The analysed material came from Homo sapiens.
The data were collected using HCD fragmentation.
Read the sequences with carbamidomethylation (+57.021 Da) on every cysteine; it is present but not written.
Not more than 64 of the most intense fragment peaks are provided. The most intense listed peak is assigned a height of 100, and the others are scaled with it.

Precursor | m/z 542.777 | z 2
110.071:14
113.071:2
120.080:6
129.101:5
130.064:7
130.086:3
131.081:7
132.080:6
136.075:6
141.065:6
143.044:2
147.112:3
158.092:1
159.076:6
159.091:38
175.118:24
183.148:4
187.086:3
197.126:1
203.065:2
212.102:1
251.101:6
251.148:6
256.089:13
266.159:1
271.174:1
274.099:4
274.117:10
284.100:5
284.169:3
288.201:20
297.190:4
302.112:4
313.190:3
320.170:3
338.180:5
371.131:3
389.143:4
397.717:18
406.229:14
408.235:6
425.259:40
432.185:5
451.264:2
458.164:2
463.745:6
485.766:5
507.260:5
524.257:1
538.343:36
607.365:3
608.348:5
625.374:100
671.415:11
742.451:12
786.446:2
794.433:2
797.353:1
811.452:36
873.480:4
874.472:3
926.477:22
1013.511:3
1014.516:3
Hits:
- ASDWSIHLR, high, 99%
Modifications: none
Calculated mass: 1083.5461 Da
Protein match: Neutral alpha-glucosidase AB (GANAB, Q14697)
Taxon: Homo sapiens
Order not shown by the fragments: none
Assigned peaks:
110.071:14 imm. H
113.071:2 ?
120.080:6 ?
129.101:5 ?
130.064:7 ?
130.086:3 ?
131.081:7 a2
132.080:6 ?
136.075:6 ?
141.065:6 b2-H2O
143.044:2 ?
147.112:3 ?
158.092:1 y1-NH3
159.076:6 b2
159.091:38 imm. W
175.118:24 y1
183.148:4 ?
187.086:3 ?
197.126:1 ?
203.065:2 internal SD
212.102:1 ?
251.101:6 ?
251.148:6 internal IH
256.089:13 b3-H2O
266.159:1 ?
271.174:1 y2-NH3
274.099:4 b3
274.117:10 internal WS
284.100:5 ?
284.169:3 ?
288.201:20 y2
297.190:4 ?
302.112:4 internal DW
313.190:3 y5^2+
320.170:3 internal SIH-H2O
338.180:5 internal SIH
371.131:3 internal SDW-H2O
389.143:4 internal SDW
397.717:18 y6-NH3^2+
406.229:14 y6^2+
408.235:6 y3-NH3
425.259:40 y3
432.185:5 ?
451.264:2 internal SIHL
458.164:2 ?
463.745:6 y7^2+
485.766:5 ?
507.260:5 y8^2+
524.257:1 internal WSIH
538.343:36 y4
607.365:3 y5-H2O
608.348:5 y5-NH3
625.374:100 y5
671.415:11 ?
742.451:12 ?
786.446:2 ?
794.433:2 y6-NH3
797.353:1 b7
811.452:36 y6
873.480:4 ?
874.472:3 ?
926.477:22 y7
1013.511:3 y8
1014.516:3 y8 isotope